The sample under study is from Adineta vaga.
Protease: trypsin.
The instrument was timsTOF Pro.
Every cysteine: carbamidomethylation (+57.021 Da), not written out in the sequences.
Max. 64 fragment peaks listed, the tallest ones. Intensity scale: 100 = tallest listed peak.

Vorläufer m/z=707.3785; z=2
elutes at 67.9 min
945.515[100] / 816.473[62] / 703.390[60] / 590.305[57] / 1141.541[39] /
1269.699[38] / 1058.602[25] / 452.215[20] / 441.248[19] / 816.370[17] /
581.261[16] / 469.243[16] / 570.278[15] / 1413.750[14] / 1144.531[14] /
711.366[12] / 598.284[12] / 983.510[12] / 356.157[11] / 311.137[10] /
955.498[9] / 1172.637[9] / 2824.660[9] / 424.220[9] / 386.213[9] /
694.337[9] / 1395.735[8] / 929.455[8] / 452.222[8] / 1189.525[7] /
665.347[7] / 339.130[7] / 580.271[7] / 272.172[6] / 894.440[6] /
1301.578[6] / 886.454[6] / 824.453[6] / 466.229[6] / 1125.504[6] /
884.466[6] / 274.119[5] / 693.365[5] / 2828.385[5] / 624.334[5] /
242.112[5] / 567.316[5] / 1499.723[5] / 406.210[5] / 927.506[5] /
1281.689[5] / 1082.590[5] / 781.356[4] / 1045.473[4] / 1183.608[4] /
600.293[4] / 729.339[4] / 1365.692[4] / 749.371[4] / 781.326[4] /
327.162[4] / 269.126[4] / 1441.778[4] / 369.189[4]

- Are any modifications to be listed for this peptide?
  Negative.

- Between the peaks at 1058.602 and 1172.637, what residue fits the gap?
  The step is 114.035; asparagine (N) has residue mass 114.043 and matches it.

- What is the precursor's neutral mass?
  Computed: 1412.742 Da. Method: (m/z − 1.00728) × 2.

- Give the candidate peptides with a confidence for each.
  SGPNIEILGFNPR - near certain

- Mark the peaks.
  242.112 [b3], 269.126 [internal GPN], 272.172 [y2], 339.130 [b4-NH3], 356.157 [b4], 369.189 [y3-NH3], 386.213 [y3], 441.248 [a5], 452.215 [b5-NH3], 469.243 [b5], 567.316 [internal PNIEI], 580.271 [b6-H2O], 581.261 [b6-NH3], 590.305 [y5], 598.284 [b6], 694.337 [b7-NH3], 703.390 [y6], 711.366 [b7], 816.473 [y7], 824.453 [b8], 927.506 [y8-H2O], 945.515 [y8], 1058.602 [y9], 1172.637 [y10], 1269.699 [y11], 1413.750 [prec]

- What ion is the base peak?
  The ion at m/z 945.515 is y8, corresponding to the last 8 residues (EILGFNPR), charge 1+.

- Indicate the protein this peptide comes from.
  Uncharacterized protein (EDS130_LOCUS11698, A0A814CD65, Adineta ricciae), residues 1387 to 1399 (shared; other genes: 7).